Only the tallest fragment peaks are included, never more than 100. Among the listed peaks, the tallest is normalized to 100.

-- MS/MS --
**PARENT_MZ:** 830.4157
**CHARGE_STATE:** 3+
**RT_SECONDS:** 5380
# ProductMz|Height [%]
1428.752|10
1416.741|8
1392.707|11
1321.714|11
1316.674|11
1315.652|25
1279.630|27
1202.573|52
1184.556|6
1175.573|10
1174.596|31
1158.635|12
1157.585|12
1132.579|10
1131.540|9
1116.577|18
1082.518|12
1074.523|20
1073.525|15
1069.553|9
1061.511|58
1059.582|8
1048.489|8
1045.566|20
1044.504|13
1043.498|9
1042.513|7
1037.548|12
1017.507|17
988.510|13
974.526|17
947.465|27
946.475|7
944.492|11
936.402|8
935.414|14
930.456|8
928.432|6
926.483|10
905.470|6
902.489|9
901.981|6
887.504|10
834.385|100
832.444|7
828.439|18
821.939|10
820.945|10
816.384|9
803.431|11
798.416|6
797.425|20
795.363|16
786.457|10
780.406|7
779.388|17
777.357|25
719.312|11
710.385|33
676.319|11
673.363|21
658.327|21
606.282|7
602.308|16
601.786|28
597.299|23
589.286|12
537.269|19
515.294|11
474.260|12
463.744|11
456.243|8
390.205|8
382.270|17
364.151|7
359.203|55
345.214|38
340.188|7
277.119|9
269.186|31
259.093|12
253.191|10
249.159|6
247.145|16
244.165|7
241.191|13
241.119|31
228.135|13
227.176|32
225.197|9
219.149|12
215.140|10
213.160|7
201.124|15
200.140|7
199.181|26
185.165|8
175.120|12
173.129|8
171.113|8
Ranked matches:
1) HSTATVLSFEELLNLGTSDEPTK (confidence 99%)
PTMs: none | Residues the ladder does not order: H1-V6, P21-K23
Peak assignments:
171.11: internal-LG
173.13: internal-TV-CO
185.17: internal-VL-CO
199.18: internal-LL-CO
200.14: internal-LN-CO
201.12: internal-TV
213.16: internal-VL
227.18: internal-LL
228.14: internal-LN
259.09: internal-EE
277.12: internal-FE
345.21: y3
364.15: internal-SFE
390.21: b8-H2O++
456.24: y4-H2O
463.74: b9-H2O++
474.26: y4
537.27: b10++
589.29: y5
597.30: b6
601.79: b11++
658.33: b12++
676.32: y6
710.39: b7
777.36: y7
797.43: b8
816.38: y8-H2O
828.44: b15++
834.39: y8
926.48: b9-H2O
930.46: y9-NH3
944.49: b9
947.47: y9
1043.50: y10-H2O
1044.50: y10-NH3
1061.51: y10
1073.53: b10
1074.52: b10 isotope
1157.59: y11-NH3
1174.60: y11
1184.56: b11-H2O
1202.57: b11
1315.65: b12
1416.74: y13
1428.75: b13

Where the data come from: Species in the dataset: Caenorhabditis briggsae and Pristionchus pacificus. Gravid adult lysate immunoprecipitation; short SDS-PAGE run, in-gel trypsin digestion, StageTip desalting; nano-LC C18 94 min gradient on Q Exactive Plus, top 10 data-dependent acquisition, label-free quantification with MaxQuant. Sample details: material: whole animals (gravid adults); genotype: wild type; treatment: IgG control (rabbit IgG); time: adult; extract: immunoprecipitation. Enzyme used for proteolysis: trypsin. Fragmentation: HCD; instrument: Q Exactive Plus.